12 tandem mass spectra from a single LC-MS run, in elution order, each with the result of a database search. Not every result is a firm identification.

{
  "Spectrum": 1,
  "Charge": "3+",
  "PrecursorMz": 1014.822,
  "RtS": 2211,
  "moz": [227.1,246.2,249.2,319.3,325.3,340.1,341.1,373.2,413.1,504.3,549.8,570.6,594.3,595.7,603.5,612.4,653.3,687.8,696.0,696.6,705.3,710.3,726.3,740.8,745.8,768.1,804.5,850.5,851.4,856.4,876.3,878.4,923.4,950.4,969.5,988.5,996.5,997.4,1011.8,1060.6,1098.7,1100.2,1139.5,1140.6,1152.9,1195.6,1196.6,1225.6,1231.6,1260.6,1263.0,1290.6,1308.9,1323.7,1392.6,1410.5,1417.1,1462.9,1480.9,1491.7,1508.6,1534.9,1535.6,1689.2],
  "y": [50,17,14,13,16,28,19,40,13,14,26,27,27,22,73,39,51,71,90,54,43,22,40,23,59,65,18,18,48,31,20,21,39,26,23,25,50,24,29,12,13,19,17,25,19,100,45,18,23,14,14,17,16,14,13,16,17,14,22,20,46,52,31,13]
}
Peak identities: 319.3 [y3] | 1098.7 [y11] | 549.8 [y11^2] | 1195.6 [y12] | 1308.9 [y13] | 1534.9 [y15] | 768.1 [y15^2] | 1060.6 [y21^2] | 745.8 [y22^3] | 1260.6 [y24^2] | 340.1 [b5^2] | 923.4 [b7] | 612.4 [b10^2] | 705.3 [b12^2] | 1508.6 [b13] | 1392.6 [b12-NH3] | 1491.7 [b13-NH3] | 1100.2 [b20-H2O^2] | 1196.6 [y12 isotope]
Top hit: QEHQREN(deam)GQDVSVPELPSGQTVIGHDGK
ID confidence: more likely than not

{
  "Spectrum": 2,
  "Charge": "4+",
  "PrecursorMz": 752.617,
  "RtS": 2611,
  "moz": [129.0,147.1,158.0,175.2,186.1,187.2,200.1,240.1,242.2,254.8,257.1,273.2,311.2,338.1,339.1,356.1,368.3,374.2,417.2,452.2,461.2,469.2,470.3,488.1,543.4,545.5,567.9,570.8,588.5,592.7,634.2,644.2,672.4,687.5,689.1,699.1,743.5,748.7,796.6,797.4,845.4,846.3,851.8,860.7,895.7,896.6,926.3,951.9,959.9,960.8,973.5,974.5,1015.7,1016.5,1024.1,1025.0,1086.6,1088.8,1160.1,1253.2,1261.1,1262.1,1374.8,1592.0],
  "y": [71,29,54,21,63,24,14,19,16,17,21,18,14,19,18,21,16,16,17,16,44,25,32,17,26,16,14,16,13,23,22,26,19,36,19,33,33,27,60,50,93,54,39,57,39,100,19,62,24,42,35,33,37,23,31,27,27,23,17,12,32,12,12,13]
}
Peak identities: 147.1 [y1] | 461.2 [y3] | 845.4 [y7] | 973.5 [y8] | 1086.6 [y9] | 687.5 [y12^2] | 796.6 [y14^2] | 860.7 [y15^2] | 959.9 [y17^2] | 1024.1 [y18^2] | 1160.1 [y21^2] | 1261.1 [y23^2] | 186.1 [b2] | 273.2 [b3] | 374.2 [b4] | 417.2 [b9^2] | 129.0 [y1-H2O] | 257.1 [y2-H2O] | 356.1 [b4-H2O] | 469.2 [b5-H2O] | 743.5 [b15-H2O^2] | 158.0 [a2] | 895.7 [y16^2 or b18-H2O^2] | 846.3 [y7 isotope]
Top hit: NASTIN(deam)SGSQQQAQSMSSIIKPGDDWKK
ID confidence: more likely than not
Runners-up: NASTINSGSQ(deam)QQAQSMSSIIKPGDDWKK (less likely); NASTINSGSQQ(deam)QAQSMSSIIKPGDDWKK (less likely); NASTINSGSQQQAQSMSSIIKPGDDWKK selected as M+1 (less likely)

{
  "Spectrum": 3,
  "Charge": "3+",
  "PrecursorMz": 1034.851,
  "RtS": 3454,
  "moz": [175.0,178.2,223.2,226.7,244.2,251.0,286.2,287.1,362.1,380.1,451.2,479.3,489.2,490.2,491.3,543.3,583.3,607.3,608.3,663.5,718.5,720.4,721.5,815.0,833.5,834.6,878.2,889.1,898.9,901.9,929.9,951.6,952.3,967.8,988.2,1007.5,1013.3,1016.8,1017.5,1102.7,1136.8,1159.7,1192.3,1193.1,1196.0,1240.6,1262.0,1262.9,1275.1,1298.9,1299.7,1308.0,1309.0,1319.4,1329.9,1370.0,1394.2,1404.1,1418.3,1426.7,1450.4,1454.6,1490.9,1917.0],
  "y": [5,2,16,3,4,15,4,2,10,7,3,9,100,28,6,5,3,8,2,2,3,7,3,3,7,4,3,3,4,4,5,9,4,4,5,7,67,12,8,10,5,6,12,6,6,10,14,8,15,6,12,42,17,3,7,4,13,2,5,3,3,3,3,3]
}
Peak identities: 175.0 [y1] | 489.2 [y4] | 1192.3 [y20^2] | 1426.7 [y24^2] | 951.6 [y24^3] | 251.0 [b2] | 380.1 [b3] | 479.3 [b4] | 607.3 [b5] | 720.4 [b6] | 901.9 [b16^2] | 1240.6 [b21^2] | 1308.0 [b22^2] | 286.2 [y2-NH3] | 1007.5 [y8-NH3] | 362.1 [b3-H2O] | 223.2 [a2] | 451.2 [a4] | 490.2 [y4 isotope] | 608.3 [b5 isotope] | 721.5 [b6 isotope]
Top hit: HIEVQILGDKYGNVVHLYERDC(diox)SVQR
ID confidence: less likely

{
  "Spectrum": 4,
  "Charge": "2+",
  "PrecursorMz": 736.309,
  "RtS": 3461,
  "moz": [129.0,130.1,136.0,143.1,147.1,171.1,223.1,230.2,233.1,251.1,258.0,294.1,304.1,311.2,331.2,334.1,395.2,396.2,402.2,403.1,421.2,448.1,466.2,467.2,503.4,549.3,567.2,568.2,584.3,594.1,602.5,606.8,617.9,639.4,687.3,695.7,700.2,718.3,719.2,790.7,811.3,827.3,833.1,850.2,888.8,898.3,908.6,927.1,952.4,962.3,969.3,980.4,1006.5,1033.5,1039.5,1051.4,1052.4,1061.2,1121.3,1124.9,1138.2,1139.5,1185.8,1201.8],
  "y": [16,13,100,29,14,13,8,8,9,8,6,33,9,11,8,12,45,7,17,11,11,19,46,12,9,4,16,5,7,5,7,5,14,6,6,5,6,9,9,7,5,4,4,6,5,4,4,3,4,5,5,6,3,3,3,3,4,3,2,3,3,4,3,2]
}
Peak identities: 147.1 [y1] | 294.1 [y2] | 395.2 [y3] | 466.2 [y4] | 567.2 [y5] | 718.3 [y6] | 980.4 [y8] | 1051.4 [y9] | 171.1 [b2] | 334.1 [b3] | 421.2 [b4] | 639.4 [b6] | 1006.5 [b9] | 129.0 [y1-H2O] | 448.1 [y4-H2O] | 549.3 [y5-H2O] | 700.2 [y6-H2O] | 962.3 [y8-H2O] | 1121.3 [y10-NH3] | 143.1 [a2] | 136.0 [immonium Y] | 396.2 [y3 isotope] | 467.2 [y4 isotope] | 568.2 [y5 isotope]
Top hit: GLYSAFDC(triox)TATM(ox)K
ID confidence: highly likely
Monoisotopic mass: 1470.6007 Da

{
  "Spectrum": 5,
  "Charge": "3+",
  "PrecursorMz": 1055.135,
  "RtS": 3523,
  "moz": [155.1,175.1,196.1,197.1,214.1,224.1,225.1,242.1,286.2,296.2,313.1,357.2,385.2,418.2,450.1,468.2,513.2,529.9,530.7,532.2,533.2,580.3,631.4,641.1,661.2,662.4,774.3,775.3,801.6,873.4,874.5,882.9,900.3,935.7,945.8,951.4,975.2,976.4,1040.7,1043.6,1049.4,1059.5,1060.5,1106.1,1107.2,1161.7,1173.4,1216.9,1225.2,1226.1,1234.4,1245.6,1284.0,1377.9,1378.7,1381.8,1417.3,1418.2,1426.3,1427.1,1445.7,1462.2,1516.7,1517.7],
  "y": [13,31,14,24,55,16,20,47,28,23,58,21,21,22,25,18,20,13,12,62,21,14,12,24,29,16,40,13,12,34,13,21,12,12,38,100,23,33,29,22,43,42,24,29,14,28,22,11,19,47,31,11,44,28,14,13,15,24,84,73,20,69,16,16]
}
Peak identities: 175.1 [y1] | 418.2 [y3] | 661.2 [y5] | 774.3 [y6] | 873.4 [y7] | 1059.5 [y9] | 1245.6 [y11] | 1106.1 [y20^2] | 1234.4 [y22^2] | 1284.0 [y23^2] | 1377.9 [y25^2] | 1426.3 [y26^2] | 242.1 [b2] | 313.1 [b3] | 224.1 [b2-H2O] | 450.1 [b5-NH3] | 214.1 [a2] | 1049.4 [prec-H2O^3] | 662.4 [y5 isotope] | 775.3 [y6 isotope] | 874.5 [y7 isotope] | 1060.5 [y9 isotope]
Top hit: QLAPGMVQQM(ox)QSVCSD(-h2o)CNGEGEVINEKDR
ID confidence: less likely
Runners-up: QLAPGMVQQM(ox)QS(-h2o)VCSDCNGEGEVINEKDR (less likely); QLAPGMVQQM(ox)QSVCS(-h2o)DCNGEGEVINEKDR (less likely); QLAPGM(ox)VQQMQSVCS(-h2o)DCNGEGEVINEKDR (less likely)
Too few site-determining ions to place the modification firmly.

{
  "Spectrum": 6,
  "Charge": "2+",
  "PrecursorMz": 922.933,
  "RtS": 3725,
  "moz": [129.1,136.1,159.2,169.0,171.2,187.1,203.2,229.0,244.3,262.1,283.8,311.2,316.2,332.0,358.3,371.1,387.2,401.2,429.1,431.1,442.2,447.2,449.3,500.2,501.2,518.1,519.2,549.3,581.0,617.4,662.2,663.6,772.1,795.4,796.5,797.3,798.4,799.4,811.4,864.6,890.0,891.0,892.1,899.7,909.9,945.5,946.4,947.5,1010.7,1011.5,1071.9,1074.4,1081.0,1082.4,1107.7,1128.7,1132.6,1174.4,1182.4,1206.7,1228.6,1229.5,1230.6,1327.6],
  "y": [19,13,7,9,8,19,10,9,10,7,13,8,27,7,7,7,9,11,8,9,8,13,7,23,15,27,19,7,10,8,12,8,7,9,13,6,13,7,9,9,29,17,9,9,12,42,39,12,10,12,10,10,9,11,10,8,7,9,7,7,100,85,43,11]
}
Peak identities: 549.3 [y5] | 662.2 [y6] | 945.5 [y9] | 1228.6 [y12] | 1327.6 [y13] | 187.1 [b2] | 316.2 [b3] | 447.2 [b4] | 518.1 [b5] | 617.4 [b6] | 129.1 [y1-H2O] | 169.0 [b2-H2O] | 429.1 [b4-H2O] | 500.2 [b5-H2O] | 159.2 [a2] | 1229.5 [y12 isotope]
Top hit: SVEMAVPADPAN(deam)LDSEAK
ID confidence: highly likely
Monoisotopic mass: 1843.8510 Da

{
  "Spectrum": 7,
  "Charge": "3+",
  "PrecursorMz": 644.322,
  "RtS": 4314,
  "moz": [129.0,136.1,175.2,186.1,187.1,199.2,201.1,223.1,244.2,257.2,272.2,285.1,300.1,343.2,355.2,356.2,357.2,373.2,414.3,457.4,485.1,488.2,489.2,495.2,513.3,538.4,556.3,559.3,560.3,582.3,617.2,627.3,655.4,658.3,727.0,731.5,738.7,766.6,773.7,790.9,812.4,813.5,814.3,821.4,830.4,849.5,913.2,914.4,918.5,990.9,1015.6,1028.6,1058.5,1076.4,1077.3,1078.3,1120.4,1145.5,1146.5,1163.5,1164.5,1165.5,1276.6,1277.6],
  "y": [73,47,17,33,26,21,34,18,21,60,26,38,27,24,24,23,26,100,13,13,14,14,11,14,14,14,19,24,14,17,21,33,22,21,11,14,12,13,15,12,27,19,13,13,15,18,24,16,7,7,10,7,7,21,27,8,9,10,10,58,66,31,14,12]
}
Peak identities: 175.2 [y1] | 373.2 [y3] | 488.2 [y4] | 559.3 [y5] | 658.3 [y6] | 830.4 [y8] | 457.4 [y9^2] | 1076.4 [y10] | 1163.5 [y11] | 582.3 [y11^2] | 1276.6 [y12] | 129.0 [b2] | 186.1 [b3] | 285.1 [b4] | 513.3 [b6] | 655.4 [b8] | 355.2 [y3-H2O] | 812.4 [y8-H2O] | 1058.5 [y10-H2O] | 1145.5 [y11-H2O] | 495.2 [b6-H2O] | 556.3 [a7] | 627.3 [a8] | 257.2 [b6^2 or a4] | 136.1 [immonium Y] | 1277.6 [y12 isotope]
Top hit: AGGVVEAAISYT(-h2o)GDVADPTR
ID confidence: more likely than not
Runners-up: AGGVVEAAISYTGD(-h2o)VADPTR (less likely)
Too few site-determining ions to place the modification firmly.

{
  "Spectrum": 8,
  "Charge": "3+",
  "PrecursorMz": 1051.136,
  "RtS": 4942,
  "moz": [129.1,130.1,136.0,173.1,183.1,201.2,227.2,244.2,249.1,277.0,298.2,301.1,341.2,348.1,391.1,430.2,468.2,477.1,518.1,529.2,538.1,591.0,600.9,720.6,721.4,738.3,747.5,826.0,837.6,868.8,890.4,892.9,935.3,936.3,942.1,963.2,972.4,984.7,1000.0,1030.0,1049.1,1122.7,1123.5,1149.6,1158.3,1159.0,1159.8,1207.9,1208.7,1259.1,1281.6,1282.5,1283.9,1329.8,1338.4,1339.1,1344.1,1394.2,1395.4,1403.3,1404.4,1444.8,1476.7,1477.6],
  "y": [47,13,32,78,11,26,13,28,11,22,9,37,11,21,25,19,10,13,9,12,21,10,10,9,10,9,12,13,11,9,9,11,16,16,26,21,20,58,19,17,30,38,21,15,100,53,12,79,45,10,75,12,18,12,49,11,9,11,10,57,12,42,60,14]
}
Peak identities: 972.4 [y8] | 301.1 [b5^2] | 591.0 [b11^2] | 1159.0 [b21^2] | 1394.2 [b25^2] | 348.1 [y3-NH3] | 468.2 [b4-H2O] | 244.2 [b2 or y2-H2O]
Top hit: ENLEN(deam)GSNHAISELNGQNEKHEIEVCNE
ID confidence: less likely
Runners-up: ENLENGSNHAISELN(deam)GQNEKHEIEVCNE (less likely)
Too few site-determining ions to place the modification firmly.

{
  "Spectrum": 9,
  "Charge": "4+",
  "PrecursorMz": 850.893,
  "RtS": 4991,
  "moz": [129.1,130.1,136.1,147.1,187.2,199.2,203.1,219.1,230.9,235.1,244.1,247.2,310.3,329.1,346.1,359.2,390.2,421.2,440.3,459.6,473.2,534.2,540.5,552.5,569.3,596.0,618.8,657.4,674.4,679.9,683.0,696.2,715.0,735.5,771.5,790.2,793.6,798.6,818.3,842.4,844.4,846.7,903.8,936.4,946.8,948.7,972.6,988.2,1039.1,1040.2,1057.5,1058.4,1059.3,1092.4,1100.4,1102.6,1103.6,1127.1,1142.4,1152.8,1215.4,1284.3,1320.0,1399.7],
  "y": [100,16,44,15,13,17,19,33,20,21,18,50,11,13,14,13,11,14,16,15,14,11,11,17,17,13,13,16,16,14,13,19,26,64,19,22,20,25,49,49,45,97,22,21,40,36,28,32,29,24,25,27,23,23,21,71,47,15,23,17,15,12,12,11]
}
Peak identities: 147.1 [y1] | 1399.7 [y12] | 1100.4 [y20^2] | 842.4 [y23^3] | 473.2 [b4] | 359.2 [b6^2] | 552.5 [b10^2] | 674.4 [b12^2] | 790.2 [b15^2] | 1058.4 [b20^2] | 948.7 [b18-H2O^2] | 129.1 [y1-H2O or b2^2]
Top hit: KKTDPFGTLDPFGSSTFSSNESFADFSHMSK selected as M+1
ID confidence: highly likely
Monoisotopic mass: 3398.5401 Da

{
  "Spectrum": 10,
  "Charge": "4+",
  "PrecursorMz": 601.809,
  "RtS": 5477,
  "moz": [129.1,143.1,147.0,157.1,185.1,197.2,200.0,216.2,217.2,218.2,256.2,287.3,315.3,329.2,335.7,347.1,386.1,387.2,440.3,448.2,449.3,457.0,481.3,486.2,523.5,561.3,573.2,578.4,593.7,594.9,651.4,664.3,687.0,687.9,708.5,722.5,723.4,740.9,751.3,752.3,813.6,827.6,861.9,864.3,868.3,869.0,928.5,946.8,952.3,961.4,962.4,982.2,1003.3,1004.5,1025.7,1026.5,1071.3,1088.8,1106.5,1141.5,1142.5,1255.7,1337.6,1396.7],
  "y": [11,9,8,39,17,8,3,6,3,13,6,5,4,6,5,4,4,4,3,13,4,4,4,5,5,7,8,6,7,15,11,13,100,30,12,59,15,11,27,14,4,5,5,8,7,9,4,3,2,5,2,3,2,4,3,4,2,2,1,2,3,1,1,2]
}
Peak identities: 147.0 [y1] | 218.2 [y2] | 347.1 [y3] | 448.2 [y4] | 561.3 [y5] | 664.3 [y6] | 751.3 [y7] | 864.3 [y8] | 961.4 [y9] | 481.3 [y9^2] | 868.3 [y17^2] | 982.2 [y20^2] | 1025.7 [y21^2] | 185.1 [b2] | 256.2 [b3] | 687.0 [b15^2] | 722.5 [b16^2] | 827.6 [b18^2] | 129.1 [y1-H2O] | 200.0 [y2-H2O] | 329.2 [y3-H2O] | 651.4 [b8-H2O] | 157.1 [a2] | 449.3 [y4 isotope] | 752.3 [y7 isotope] | 962.4 [y9 isotope]
Top hit: AIAVSAGVPVVPGTDAPISCLTEAK with a calcium ion in place of two protons (+37.947 Da); the site is not settled
ID confidence: highly likely

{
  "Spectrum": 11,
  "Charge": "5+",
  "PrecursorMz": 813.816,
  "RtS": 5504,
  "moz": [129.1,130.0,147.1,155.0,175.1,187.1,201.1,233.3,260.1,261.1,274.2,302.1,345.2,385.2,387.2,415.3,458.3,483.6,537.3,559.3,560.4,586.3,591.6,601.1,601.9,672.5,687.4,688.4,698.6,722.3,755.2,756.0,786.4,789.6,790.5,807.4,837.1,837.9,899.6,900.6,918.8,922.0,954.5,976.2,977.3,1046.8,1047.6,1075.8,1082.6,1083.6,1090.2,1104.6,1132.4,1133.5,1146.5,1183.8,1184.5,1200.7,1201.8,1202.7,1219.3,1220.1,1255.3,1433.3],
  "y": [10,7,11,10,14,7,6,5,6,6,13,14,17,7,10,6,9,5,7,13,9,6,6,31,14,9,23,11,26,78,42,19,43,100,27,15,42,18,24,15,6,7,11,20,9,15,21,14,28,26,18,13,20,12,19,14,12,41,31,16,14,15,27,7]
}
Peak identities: no assignments
Top hit: no peptide assigned

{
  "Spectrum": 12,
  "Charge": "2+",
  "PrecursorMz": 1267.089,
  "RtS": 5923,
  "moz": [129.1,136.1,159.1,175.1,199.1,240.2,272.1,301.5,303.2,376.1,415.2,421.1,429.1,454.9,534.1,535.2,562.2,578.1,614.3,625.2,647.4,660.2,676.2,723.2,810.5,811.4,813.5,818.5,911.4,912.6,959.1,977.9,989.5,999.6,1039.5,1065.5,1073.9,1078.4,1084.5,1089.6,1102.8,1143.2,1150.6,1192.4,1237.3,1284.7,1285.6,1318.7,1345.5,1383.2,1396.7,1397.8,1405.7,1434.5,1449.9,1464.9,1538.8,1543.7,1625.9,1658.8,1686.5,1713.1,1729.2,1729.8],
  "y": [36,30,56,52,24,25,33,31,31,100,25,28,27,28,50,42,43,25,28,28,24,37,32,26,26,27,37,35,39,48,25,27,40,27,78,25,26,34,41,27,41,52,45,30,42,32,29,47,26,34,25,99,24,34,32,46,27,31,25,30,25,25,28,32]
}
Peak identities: 175.1 [y1] | 421.1 [y3] | 723.2 [y6] | 810.5 [y7] | 911.4 [y8] | 1039.5 [y9] | 1396.7 [y12] | 1543.7 [y13] | 376.1 [b3] | 562.2 [b4] | 989.5 [b8] | 647.4 [a5] | 159.1 [immonium W]
Top hit: IFDWIEANFNDQQTSSNTFVR selected as M+1
ID confidence: less likely
Runners-up: IFDWIEAN(deam)FNDQQTSSNTFVR (less likely); IFDWIEANFN(deam)DQQTSSNTFVR (less likely); IFDWIEANFNDQ(deam)QTSSNTFVR (less likely)

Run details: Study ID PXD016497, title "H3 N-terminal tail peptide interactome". The sample is from Xenopus laevis. Sample conditions: material: egg extract; extract: biotinylated H3.3 N-terminal tail peptide pull-down, streptavidin beads. Protease used: trypsin. Fragmentation was carried out by HCD, with Orbitrap Fusion as the instrument. Fragment tolerance: 0.5 m/z.